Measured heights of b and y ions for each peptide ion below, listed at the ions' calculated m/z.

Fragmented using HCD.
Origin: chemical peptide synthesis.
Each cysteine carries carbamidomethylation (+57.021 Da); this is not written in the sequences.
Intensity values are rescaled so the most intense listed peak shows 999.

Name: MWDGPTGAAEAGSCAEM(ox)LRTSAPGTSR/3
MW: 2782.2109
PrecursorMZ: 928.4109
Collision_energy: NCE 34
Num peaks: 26
175.1190 261 y1
262.1510 65 y2
318.1271 437 b2
433.1540 282 b3
466.7491 39 y9^2
490.1755 215 b4
517.2729 406 y5
588.3100 96 y6
596.8088 97 y11^2
661.3301 45 y12^2
675.3420 114 y7
776.3897 125 y8
776.8640 96 y14^2
816.3345 55 b8
820.3799 107 y15^2
848.8907 533 y16^2
884.4092 674 y17^2
887.3716 58 b9
948.9305 688 y18^2
984.4491 999 y19^2
1019.9677 402 y20^2
1048.4784 787 y21^2
1099.0022 291 y22^2
1147.5286 351 y23^2
1176.0393 448 y24^2
1233.5529 376 y25^2

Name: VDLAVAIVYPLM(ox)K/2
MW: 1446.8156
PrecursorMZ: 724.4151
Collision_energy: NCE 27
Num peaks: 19
147.1128 32 y1
215.1026 84 b2
294.1482 50 y2
328.1867 292 b3
399.2238 614 b4
407.2323 12 y3
498.2922 242 b5
504.2850 699 y4
569.3293 262 b6
667.3484 488 y5
682.4134 187 b7
766.4167 512 y6
781.4818 73 b8
879.5009 508 y7
944.5452 37 b9
950.5380 999 y8
1049.6063 380 y9
1120.6434 153 y10
1233.7275 23 y11

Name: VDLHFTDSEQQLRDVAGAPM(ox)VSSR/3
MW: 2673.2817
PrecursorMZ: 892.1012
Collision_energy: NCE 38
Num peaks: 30
175.1190 613 y1
215.1026 404 b2
262.1510 221 y2
328.1867 38 b3
346.6734 60 y6^2
349.1830 278 y3
448.2514 262 y4
465.2456 999 b4
553.2690 39 y11^2
612.3140 313 b5
687.8616 50 y13^2
692.3396 128 y6
713.3617 55 b6
785.3864 65 b13^2
815.9201 125 y15^2
820.3982 112 y8
828.3887 204 b7
842.8999 87 b14^2
880.4414 43 y16^2
891.4353 111 y9
923.9575 240 y17^2
956.4634 97 b17^2
981.4709 131 y18^2
990.5037 99 y10
991.9819 141 b18^2
1031.9948 391 y19^2
1044.4633 47 b9
1105.5289 486 y20^2
1105.5306 486 y11
1174.0583 53 y21^2

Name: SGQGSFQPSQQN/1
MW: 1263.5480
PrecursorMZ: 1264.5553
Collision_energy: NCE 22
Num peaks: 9
573.2627 999 y5
692.2998 112 b7
701.3213 178 y6
848.3897 55 y7
876.3846 71 b9
992.4432 78 y9
1004.4432 180 b10
1120.5018 54 y10
1132.5018 257 b11

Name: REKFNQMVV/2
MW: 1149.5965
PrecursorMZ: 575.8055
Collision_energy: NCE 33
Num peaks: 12
118.0863 263 y1
217.1547 542 y2
286.1510 308 b2
338.1823 314 b5^2
402.2116 357 b6^2
414.2459 152 b3
467.7318 999 b7^2
517.2660 245 b8^2
561.3143 247 b4
675.3573 718 b5
803.4158 890 b6
934.4564 818 b7

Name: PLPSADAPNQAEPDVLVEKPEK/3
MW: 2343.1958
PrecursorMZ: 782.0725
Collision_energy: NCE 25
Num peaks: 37
147.1128 32 y1
211.1441 540 b2
276.1554 10 y2
308.1969 16 b3
365.2107 12 y6^2
373.2082 174 y3
395.2289 18 b4
421.7527 37 y7^2
466.2660 44 b5
471.2870 50 y8^2
501.3031 96 y4
577.3268 476 y10^2
581.2930 102 b6
630.3457 106 y5
641.8481 43 y11^2
652.3301 153 b7
677.3666 38 y12^2
729.4141 128 y6
741.3959 21 y13^2
749.3828 37 b8
842.4982 123 y7
846.9438 245 y15^2
863.4258 30 b9
882.4623 133 y16^2
939.9758 87 y17^2
941.5666 40 y8
975.4944 58 y18^2
991.4843 41 b10
1019.0104 95 y19^2
1056.5935 31 y9
1062.5215 42 b11
1067.5367 999 y20^2
1153.6464 391 y10
1191.5641 97 b12
1282.6890 77 y11
1353.7261 38 y12
1692.8802 14 y15

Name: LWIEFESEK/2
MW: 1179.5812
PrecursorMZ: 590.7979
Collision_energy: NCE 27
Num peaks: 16
147.1128 11 y1
276.1554 9 y2
300.1707 554 b2
363.1874 50 y3
413.2547 33 b3
441.2162 16 y7^2
492.2300 28 y4
534.2559 37 y8^2
542.2973 13 b4
639.2985 130 y5
689.3657 2 b5
768.3410 324 y6
818.4083 3 b6
881.4251 999 y7
1034.4829 2 b8
1067.5044 117 y8